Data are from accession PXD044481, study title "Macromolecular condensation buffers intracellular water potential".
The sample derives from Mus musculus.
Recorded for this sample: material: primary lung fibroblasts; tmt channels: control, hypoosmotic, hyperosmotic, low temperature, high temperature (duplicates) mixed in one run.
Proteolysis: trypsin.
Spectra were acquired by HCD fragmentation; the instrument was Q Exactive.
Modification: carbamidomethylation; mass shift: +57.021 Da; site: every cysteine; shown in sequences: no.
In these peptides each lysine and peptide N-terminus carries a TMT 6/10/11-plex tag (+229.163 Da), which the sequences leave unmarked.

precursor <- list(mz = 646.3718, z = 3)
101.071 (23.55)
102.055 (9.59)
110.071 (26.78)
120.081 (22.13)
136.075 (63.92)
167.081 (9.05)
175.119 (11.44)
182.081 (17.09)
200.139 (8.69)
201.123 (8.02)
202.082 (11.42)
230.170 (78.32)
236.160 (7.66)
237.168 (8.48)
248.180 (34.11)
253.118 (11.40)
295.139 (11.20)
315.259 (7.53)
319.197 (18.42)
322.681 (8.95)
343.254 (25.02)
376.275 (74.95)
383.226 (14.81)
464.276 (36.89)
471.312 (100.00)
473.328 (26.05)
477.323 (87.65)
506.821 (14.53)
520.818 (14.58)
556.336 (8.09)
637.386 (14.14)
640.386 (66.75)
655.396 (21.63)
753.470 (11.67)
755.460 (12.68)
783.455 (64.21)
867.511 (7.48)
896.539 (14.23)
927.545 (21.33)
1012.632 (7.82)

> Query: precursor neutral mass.
1936.094 Da [(m/z − 1.00728) × 3].

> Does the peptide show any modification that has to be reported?
None.

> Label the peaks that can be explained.
y1 (376.275), y2 (477.323), y3 (640.386), y4 (753.470), y5 (867.511), b1 (343.254), b2 (471.312), b4 (655.396), b5 (783.455), b6 (896.539), b4-H2O (637.386), a1 (315.259), a5 (755.460), int LS (201.123), int SN (202.082), imm Q (101.071), imm Y (136.075), intact tag (230.170)

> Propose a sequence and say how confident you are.
LQPSQLSSNLYTK
P(correct): 0.99

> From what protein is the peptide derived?
Sacsin (Sacs, Q9JLC8), residues 277 to 289.

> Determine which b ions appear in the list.
b1, b2, b4, b5 and b6.